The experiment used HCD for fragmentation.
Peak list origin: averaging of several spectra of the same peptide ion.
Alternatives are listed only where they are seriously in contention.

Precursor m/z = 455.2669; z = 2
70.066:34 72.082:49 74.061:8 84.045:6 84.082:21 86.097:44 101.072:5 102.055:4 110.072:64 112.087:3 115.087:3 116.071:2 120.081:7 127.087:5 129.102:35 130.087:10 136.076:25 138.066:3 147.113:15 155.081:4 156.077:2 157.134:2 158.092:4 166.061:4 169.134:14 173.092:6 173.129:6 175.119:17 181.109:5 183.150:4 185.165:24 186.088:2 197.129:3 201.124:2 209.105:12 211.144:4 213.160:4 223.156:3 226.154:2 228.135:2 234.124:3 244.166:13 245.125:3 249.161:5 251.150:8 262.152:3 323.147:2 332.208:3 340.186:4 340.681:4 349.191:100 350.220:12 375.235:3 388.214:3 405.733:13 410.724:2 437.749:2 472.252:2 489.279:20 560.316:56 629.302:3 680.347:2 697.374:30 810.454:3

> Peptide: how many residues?
It has 8 residues.

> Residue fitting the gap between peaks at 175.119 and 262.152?
Gap 87.033: serine (S), residue mass 87.032.

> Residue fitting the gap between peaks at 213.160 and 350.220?
A difference of 137.060 is observed; it matches histidine (H), residue mass 137.059.

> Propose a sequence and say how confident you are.
VLHANISR
ID confidence: very high
Next best: -

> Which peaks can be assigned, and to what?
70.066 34 unknown
72.082 49 imm V
74.061 8 unknown
84.045 6 unknown
84.082 21 unknown
86.097 44 imm L/I
101.072 5 unknown
102.055 4 unknown
110.072 64 imm H
112.087 3 imm R-17
115.087 3 unknown
116.071 2 unknown
120.081 7 unknown
127.087 5 unknown
129.102 35 unknown
130.087 10 unknown
136.076 25 unknown
138.066 3 unknown
147.113 15 unknown
155.081 4 unknown
156.077 2 unknown
157.134 2 unknown
158.092 4 y1-17
166.061 4 unknown
169.134 14 unknown
173.092 6 unknown
173.129 6 int IS-28
175.119 17 y1
181.109 5 int HA-28
183.150 4 unknown
185.165 24 a2
186.088 2 int AN
197.129 3 unknown
201.124 2 int IS
209.105 12 int HA
211.144 4 unknown
213.160 4 b2
223.156 3 int LH-28
226.154 2 unknown
228.135 2 int NI
234.124 3 unknown
244.166 13 unknown
245.125 3 y2-17
249.161 5 unknown
251.150 8 int LH
262.152 3 y2
323.147 2 int HAN
332.208 3 b3-18
340.186 4 y6-18^2+
340.681 4 y6-17^2+
349.191 100 y6^2+
350.220 12 b3
375.235 3 y3
388.214 3 unknown
405.733 13 y7^2+
410.724 2 unknown
437.749 2 unknown
472.252 2 y4-17
489.279 20 y4
560.316 56 y5
629.302 3 unknown
680.347 2 y6-17
697.374 30 y6
810.454 3 y7

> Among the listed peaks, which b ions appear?
b2 and b3.

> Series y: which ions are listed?
y1, y2, y3, y4, y5, y6 and y7.

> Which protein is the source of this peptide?
Ribosomal RNA small subunit methyltransferase F (rsmF, P76273), residues 157 to 164.